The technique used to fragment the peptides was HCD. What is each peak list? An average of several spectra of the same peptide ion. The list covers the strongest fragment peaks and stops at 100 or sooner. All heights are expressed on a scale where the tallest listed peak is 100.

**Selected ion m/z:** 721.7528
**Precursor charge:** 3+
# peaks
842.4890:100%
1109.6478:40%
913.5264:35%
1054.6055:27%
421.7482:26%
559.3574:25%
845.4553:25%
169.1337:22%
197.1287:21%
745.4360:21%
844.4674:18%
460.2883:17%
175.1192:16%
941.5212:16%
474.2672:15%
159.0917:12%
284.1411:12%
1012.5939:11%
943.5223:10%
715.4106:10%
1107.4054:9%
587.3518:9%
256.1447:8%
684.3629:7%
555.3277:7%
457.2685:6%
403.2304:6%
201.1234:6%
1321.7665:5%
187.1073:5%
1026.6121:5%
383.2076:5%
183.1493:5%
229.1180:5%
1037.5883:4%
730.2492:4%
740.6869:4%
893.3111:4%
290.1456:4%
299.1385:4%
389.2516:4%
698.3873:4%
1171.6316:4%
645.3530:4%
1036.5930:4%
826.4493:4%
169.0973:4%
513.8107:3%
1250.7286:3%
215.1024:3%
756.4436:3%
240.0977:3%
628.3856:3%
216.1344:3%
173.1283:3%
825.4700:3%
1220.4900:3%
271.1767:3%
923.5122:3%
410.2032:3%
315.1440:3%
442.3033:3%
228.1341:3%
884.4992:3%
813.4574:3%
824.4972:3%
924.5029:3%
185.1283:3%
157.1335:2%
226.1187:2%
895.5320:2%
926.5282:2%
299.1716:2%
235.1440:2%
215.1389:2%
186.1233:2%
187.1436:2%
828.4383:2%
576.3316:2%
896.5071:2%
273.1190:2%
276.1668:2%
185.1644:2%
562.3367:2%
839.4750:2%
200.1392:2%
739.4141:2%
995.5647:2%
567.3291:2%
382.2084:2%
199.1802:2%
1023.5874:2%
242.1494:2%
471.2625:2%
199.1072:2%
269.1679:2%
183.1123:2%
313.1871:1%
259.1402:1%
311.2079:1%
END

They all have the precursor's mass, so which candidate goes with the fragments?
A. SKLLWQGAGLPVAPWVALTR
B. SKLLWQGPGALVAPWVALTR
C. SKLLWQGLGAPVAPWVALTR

SKLLWQGAGLPVAPWVALTR, option A. Per candidate, the matched b and y ions number 25 for A, 19 for B and 23 for C.

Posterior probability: 0.99
Matched peaks: 157.1335 is internal AL-CO | 159.0917 is immonium W | 169.0973 is internal AP | 169.1337 is internal PV-CO | 175.1192 is y1 | 185.1283 is internal AL | 186.1233 is y3-H2O²⁺ | 187.1436 is internal LT-CO | 197.1287 is internal PV | 199.1072 is b2-NH3 | 215.1389 is internal LT | 216.1344 is b2 | 242.1494 is internal AGL | 256.1447 is internal PW-CO | 259.1402 is y2-NH3 | 271.1767 is y5-H2O²⁺ | 276.1668 is y2 | 284.1411 is internal PW | 299.1716 is internal GAGL | 311.2079 is b3-H2O | 315.1440 is internal WQ | 383.2076 is internal PWV | 389.2516 is y3 | 421.7482 is y7²⁺ | 442.3033 is b4 | 457.2685 is y8²⁺ | 460.2883 is y4 | 471.2625 is b9²⁺ | 555.3277 is y10²⁺ | 559.3574 is y5 | 567.3291 is b11-H2O²⁺ | 576.3316 is b11²⁺ | 628.3856 is b5 | 739.4141 is b6-NH3 | 745.4360 is y6 | 756.4436 is b6 | 813.4574 is b7 | 825.4700 is y7-NH3 | 842.4890 is y7 | 884.4992 is b8 | 896.5071 is y8-NH3 | 913.5264 is y8 | 923.5122 is b9-H2O | 924.5029 is b9-NH3 | 941.5212 is b9 | 995.5647 is y9-NH3 | 1012.5939 is y9 | 1026.6121 is a10 | 1036.5930 is b10-H2O | 1037.5883 is b10-NH3 | 1054.6055 is b10 | 1109.6478 is y10 | 1250.7286 is b12 | 1321.7665 is b13